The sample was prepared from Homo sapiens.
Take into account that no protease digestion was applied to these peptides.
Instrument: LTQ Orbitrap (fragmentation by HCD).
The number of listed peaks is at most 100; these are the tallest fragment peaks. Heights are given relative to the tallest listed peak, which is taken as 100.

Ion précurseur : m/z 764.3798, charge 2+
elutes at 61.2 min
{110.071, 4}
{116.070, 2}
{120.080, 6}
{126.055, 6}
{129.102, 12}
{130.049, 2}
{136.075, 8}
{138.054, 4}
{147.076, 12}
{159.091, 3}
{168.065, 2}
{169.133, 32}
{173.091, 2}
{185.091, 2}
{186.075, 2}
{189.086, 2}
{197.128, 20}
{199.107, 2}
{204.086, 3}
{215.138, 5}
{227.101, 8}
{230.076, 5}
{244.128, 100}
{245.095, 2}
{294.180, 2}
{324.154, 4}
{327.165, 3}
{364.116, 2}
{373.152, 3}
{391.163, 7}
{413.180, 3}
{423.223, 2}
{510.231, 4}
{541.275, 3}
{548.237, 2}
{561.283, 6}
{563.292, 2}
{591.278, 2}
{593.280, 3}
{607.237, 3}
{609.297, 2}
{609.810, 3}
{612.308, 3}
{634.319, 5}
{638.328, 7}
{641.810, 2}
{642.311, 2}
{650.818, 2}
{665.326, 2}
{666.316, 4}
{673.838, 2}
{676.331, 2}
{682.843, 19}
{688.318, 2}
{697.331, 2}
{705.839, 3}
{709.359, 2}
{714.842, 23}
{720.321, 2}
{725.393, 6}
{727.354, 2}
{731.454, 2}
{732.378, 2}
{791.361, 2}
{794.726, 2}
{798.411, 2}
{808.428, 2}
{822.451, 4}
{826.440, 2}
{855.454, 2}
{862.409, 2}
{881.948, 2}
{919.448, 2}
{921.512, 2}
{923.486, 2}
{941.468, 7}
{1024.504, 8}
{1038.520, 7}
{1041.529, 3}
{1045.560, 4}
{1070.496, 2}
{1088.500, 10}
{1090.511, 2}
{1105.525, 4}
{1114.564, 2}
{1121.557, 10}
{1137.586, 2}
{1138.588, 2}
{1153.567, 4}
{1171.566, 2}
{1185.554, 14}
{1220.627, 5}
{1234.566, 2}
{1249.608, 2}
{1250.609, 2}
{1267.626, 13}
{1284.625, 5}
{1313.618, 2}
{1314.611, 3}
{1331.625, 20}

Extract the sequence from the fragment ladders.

With a charge of 2+, the precursor at m/z 764.3798 amounts to 1526.745 Da as a neutral molecule.

y series, reading in from the C-terminus, initial value water plus a proton (19.018):
y1 147.076: +128.058 = Q
y2 244.128: +97.052 = P
y3 391.163: +147.035 = M(+15.99)
y5 607.237: +216.074 = tentatively C + L/I, or D + T, or E + S, order unknown
y6 720.321: +113.084 = L/I
y7 791.361: +71.040 = A
y8 919.448: +128.087 = K
y9 1105.525: +186.077 = W
y10 1234.566: +129.041 = E
y11 1331.625: +97.059 = P
Mass difference, last y ion to MH+: 196.13 = tentatively P + V, order unknown

b series, N-terminal residue first, counted from a proton (1.007):
b2 197.128: +196.121 = tentatively P + V, order unknown
b3 294.180: +97.052 = P
b4 423.223: +129.043 = E
b5 609.297: +186.074 = W
b7 808.428: +199.131 = tentatively A + K, order unknown
b8 921.512: +113.084 = L/I
b10 1137.586: +216.074 = tentatively C + L/I, or D + T, or E + S, order unknown
b11 1284.625: +147.039 = M(+15.99)
MH+ less water exceeds the last b ion by 225.12, corresponding to tentatively P + Q, order unknown

These singly charged ions give only part of the sequence: [196.121]PEWKAL[216.074]M(+15.99)PQ. Read L as L or I.

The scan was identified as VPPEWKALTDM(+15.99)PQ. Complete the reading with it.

VP accounts for the 196.121 gap (calc. 196.121).
TD accounts for the 216.074 gap (calc. 216.075).
Its calculated mass is 1526.744 Da, and the precursor gives 1526.745.

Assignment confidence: firm
Annotated peaks: 130.05 is y1-NH3+, 147.08 is y1+, 159.09 is imm. W, 169.13 is a2+, 197.13 is b2+, 215.14 is int. LT, 227.10 is y2-NH3+, 244.13 is y2+, 245.10 is int. M(+15.99)P, 294.18 is b3+, 324.15 is int. PPE, 327.17 is y3-CH4SO+, 364.12 is int. TDM(+15.99), 373.15 is y3-H2O+, 391.16 is y3+, 413.18 is int. PEW, 423.22 is b4+, 510.23 is int. PPEW, 541.28 is int. PEWK, 607.24 is y5+, 609.30 is b5+, 612.31 is int. PEWKA, 634.32 is y11-CH4SO++, 638.33 is int. PPEWK, 666.32 is y11++, 682.84 is y12-CH4SO++, 705.84 is y12-H2O++, 709.36 is int. PPEWKA, 714.84 is y12++, 720.32 is y6+, 725.39 is int. PEWKAL, 727.35 is y7-CH4SO+, 732.38 is prec-CH4SO++, 791.36 is y7+, 808.43 is b7+, 855.45 is y8-CH4SO+, 919.45 is y8+, 921.51 is b8+, 1041.53 is y9-CH4SO+, 1088.50 is y9-NH3+, 1105.53 is y9+, 1137.59 is b10+, 1138.59 is b10+ 13C, 1220.63 is b11-CH4SO+, 1234.57 is y10+, 1267.63 is y11-CH4SO+, 1284.63 is b11+, 1313.62 is y11-H2O+, 1314.61 is y11-H2O+ 13C, 1331.63 is y11+